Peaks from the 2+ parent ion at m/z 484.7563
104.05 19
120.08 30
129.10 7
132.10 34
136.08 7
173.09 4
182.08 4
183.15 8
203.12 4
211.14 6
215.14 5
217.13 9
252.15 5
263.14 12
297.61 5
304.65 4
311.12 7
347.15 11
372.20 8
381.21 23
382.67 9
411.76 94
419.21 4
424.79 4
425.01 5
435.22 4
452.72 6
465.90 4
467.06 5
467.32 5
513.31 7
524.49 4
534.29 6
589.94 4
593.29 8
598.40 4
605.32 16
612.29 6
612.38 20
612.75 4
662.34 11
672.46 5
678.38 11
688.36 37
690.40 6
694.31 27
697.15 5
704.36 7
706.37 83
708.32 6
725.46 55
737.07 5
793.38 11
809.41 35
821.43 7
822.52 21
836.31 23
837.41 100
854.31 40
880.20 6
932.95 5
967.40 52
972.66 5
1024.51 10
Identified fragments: {"132.10": "y1 +L", "263.14": "y2 +M", "690.40": "y6", "821.43": "y7 +M", "435.22": "b3 +FMR", "534.29": "b4 +V", "605.32": "b5 +A", "706.37": "b6 +T", "837.41": "b7 +M", "419.21": "b7 2+", "688.36": "b6-H2O", "678.38": "a6", "809.41": "a7", "104.05": "immonium M", "120.08": "immonium F"}
Putative peptide: FMRVATML
How sure: 0.99
Also possible: none found
Theoretical neutral mass: 967.4983 Da
Precursor error: -0.3 ppm
Intensity explained: 40%
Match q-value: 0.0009
From protein: Growth hormone-inducible transmembrane protein (GHITM, Q9H3K2)
Residues: 330-337
Measured neutral mass: 967.498 Da

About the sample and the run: Sample species: Homo sapiens. Conditions of this sample: strain: C8166; material: T cell line cells; treatment: HIV-1 IIIB infection; extract: HLA class I-bound peptides (W6/32 immunoprecipitation). The samples were not digested with a protease. The instrument used was Orbitrap Fusion Lumos.